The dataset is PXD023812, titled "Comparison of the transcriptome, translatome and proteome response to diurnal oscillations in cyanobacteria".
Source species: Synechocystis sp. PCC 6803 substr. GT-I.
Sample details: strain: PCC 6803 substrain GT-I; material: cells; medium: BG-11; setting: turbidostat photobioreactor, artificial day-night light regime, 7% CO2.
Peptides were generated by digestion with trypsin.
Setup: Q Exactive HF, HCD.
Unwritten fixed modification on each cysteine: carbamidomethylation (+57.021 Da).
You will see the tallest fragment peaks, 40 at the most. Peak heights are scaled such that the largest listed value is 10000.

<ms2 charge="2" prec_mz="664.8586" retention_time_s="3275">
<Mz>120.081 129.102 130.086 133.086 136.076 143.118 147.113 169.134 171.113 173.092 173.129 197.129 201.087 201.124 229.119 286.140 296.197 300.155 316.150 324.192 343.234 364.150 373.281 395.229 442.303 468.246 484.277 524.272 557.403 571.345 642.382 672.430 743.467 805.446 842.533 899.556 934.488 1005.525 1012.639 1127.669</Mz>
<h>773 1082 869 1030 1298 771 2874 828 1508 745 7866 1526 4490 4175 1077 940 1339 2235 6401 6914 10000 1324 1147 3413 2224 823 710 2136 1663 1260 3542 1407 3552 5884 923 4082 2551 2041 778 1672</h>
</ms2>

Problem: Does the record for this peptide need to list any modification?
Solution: Yes, this peptide carries cyclisation to pyroglutamate on the N-terminus.

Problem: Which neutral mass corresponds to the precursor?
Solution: 1327.703 Da, which is the difference m/z − 1.00728 multiplied by 2.

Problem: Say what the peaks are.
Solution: y(1) +K (147.113), y(3) +PV (343.234), y(4) +V (442.303), y(5) +E (571.345), y(6) +A (642.382), y(7) +Y (805.446), y(8) +E (934.488), y(9) +A (1005.525), b(3) +[Gln->pyro-Glu]-QIV (324.192), b(4) +A (395.229), b(5) +E (524.272), y(1)-H2O (129.102), y(1)-NH3 (130.086), a(2) (197.129), a(3) (296.197), int VA-CO (143.118), int VA (171.113), int AE-CO (173.092), int AE (201.087), int EV-CO (201.124), int EV (229.119), int VAE (300.155), int AEY (364.150), Y immonium (136.076)

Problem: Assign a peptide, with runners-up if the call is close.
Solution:
1. [Gln->pyro-Glu]-QIVAEYAEVPVK: almost certain

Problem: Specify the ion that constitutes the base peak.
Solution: m/z 343.234 represents y(3), namely the last 3 residues (PVK), charge 1+.

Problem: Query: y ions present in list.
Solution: y1, y3, y4, y5, y6, y7, y8 and y9.